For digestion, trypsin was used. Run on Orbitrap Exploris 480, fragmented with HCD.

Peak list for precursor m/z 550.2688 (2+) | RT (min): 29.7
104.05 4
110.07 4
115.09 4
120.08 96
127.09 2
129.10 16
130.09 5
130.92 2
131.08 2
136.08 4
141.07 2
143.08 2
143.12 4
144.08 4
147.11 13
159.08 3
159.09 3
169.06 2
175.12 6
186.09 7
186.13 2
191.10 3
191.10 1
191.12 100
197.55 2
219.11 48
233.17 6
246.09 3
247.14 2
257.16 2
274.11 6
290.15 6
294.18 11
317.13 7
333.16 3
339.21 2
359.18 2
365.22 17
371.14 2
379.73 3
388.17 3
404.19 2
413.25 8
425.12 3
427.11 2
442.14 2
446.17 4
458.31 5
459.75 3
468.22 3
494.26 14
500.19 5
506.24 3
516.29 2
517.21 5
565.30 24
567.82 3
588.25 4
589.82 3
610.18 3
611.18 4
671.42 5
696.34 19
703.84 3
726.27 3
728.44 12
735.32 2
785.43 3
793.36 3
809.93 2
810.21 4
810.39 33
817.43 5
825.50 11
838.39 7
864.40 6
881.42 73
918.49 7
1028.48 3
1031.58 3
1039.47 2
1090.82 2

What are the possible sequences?
AFANMAEAFK (almost certain)

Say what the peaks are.
  104.05 Imm-M
  120.08 Imm-F
  129.10 y(1)-H2O
  130.09 y(1)-NH3
  147.11 y(1)
  186.09 internal AN
  191.12 a(2)
  219.11 b(2)
  246.09 internal NM
  290.15 b(3)
  294.18 y(2)
  317.13 internal ANM
  333.16 internal FAN
  365.22 y(3)
  388.17 internal ANMA
  404.19 b(4)
  446.17 internal NMAE
  494.26 y(4)
  506.24 y(9)-NH3(2+)
  565.30 y(5)
  696.34 y(6)
  735.32 b(7)
  793.36 y(7)-NH3
  810.39 y(7)
  864.40 y(8)-NH3
  881.42 y(8)
  1028.48 y(9)

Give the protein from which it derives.
Malate dehydrogenase (C3Y92_04735, A0A4P6HIF0, Solidesulfovibrio carbinolicus), residues 244 to 253.